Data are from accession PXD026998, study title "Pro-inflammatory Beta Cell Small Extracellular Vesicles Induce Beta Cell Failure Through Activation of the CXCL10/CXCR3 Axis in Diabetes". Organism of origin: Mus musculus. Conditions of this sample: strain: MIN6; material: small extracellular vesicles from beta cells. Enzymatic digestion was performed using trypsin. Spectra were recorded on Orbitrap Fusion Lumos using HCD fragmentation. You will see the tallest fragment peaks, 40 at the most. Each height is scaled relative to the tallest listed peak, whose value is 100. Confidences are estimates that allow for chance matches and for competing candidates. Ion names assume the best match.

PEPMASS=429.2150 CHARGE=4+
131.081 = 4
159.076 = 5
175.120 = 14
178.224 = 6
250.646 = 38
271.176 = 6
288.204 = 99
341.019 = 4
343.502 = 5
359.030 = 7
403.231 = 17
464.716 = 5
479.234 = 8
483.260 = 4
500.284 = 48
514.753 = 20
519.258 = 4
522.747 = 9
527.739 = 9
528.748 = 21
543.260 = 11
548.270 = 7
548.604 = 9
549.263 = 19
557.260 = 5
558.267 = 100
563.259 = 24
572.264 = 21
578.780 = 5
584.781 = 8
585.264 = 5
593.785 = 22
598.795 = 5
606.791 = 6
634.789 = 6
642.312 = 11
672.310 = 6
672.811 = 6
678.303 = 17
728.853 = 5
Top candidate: not identified
Precursor neutral mass: 1712.831 Da